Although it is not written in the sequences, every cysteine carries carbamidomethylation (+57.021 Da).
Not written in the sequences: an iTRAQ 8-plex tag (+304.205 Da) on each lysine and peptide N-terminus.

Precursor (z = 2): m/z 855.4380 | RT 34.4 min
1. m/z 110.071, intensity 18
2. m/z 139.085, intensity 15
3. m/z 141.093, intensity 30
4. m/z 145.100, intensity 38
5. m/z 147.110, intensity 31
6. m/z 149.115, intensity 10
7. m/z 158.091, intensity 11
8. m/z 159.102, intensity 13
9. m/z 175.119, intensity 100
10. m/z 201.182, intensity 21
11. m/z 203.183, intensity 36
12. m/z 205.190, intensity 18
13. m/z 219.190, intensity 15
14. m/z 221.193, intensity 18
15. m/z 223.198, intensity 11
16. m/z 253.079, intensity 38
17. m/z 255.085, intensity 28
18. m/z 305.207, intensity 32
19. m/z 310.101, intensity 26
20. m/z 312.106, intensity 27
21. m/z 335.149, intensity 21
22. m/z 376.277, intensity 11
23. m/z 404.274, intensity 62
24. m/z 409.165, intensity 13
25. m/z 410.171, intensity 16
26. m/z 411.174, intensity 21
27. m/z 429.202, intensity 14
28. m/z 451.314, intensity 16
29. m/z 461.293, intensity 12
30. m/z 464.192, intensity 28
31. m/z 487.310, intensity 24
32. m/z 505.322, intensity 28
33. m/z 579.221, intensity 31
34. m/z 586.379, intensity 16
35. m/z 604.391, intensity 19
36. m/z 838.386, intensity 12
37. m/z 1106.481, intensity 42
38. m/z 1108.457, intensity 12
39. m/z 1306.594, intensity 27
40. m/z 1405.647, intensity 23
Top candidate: VTVP[Oxidation]IVSDDECR
Confidence: moderate
Measured neutral mass: 1708.861 Da
Annotated peaks: 175.119 [y1]; 335.149 [y2]; 464.192 [y3]; 579.221 [y4]; 1106.481 [y9]; 1306.594 [y11]; 404.274 [b1]; 505.322 [b2]; 604.391 [b3]; 158.091 [y1-NH3]; 487.310 [b2-H2O]; 586.379 [b3-H2O]

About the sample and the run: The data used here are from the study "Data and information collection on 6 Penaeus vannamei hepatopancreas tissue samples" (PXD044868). The sample originates from Penaeus vannamei. Conditions of this sample: material: hepatopancreas; treatment: white spot syndrome virus infection; time: 12 h post infection. Cleaved with trypsin. Instrument | Q Exactive HF.